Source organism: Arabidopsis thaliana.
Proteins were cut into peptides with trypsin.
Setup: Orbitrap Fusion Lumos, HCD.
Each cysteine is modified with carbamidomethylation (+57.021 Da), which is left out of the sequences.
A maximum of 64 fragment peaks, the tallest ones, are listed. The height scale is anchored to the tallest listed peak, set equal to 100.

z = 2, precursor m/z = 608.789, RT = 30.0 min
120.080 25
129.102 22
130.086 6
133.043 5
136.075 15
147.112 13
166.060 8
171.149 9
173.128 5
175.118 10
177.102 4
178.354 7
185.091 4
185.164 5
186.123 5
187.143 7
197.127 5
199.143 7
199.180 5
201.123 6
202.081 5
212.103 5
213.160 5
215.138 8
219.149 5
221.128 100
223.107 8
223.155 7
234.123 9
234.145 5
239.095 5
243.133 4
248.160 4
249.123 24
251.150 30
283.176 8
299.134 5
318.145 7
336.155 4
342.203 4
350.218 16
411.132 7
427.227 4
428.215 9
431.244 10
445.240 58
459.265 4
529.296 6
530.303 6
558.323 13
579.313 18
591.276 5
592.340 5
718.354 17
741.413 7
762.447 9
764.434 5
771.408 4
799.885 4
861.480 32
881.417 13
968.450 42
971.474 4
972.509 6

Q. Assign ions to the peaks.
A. immonium F 120.080 | y1-H2O 129.102 | y1-NH3 130.086 | immonium C(cam) 133.043 | immonium Y 136.075 | y1 147.112 | int(NS) 202.081 | int(PN) 212.103 | a2 221.128 | y2 234.145 | b2 249.123 | int(PNS) 299.134 | b3-H2O 318.145 | b3 336.155 | int(SYC) 411.132 | y4-H2O 427.227 | y4-NH3 428.215 | y4 445.240 | y5 558.323 | y6 718.354 | y7 881.417 | y8 968.450

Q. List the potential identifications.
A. TFSYCLPNSK [0.99]

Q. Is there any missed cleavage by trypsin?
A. None present.

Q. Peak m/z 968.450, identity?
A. The peak at m/z 968.450 comes from y8, that is, the last 8 residues (SYCLPNSK), charge 1+.

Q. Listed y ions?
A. y1, y2, y4, y5, y6, y7 and y8.

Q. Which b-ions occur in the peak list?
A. b2 and b3.